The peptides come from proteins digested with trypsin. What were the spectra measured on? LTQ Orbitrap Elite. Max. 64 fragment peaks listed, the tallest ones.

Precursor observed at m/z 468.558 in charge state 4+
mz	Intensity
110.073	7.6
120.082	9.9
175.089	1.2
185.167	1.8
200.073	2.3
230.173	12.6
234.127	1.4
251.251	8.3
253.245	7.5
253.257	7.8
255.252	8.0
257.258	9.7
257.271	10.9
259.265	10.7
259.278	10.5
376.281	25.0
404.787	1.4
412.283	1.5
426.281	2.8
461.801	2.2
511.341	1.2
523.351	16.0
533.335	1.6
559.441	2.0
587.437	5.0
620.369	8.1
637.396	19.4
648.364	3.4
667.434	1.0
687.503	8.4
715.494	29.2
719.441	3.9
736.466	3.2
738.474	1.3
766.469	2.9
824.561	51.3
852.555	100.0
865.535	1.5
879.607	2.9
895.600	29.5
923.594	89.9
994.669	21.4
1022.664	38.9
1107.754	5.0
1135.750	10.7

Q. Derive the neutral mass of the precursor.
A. Subtract 1.00728 from the m/z and multiply the result by 4: 1870.203 Da.

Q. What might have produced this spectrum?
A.
- [+229.1629]-K[+229.1629]QHAVLVNFK[+229.1629]	probable

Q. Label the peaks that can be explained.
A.
110.073  imm. H
120.082  imm. F
230.173  intact tag
376.281  y1
523.351  y2
559.441  a1
587.437  b1
620.369  y3-NH3
637.396  y3
687.503  a2
715.494  b2
719.441  y4-NH3
736.466  y4
824.561  a3
852.555  b3
895.600  a4
923.594  b4
994.669  a5
1022.664  b5
1107.754  a6
1135.750  b6

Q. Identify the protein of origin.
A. Vitellinogen open beta-sheet domain-containing protein (MGAL_10B011716, A0A8B6HL13), residues 2225 to 2234 (shared; other genes: 2).

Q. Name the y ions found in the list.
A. y1, y2, y3 and y4.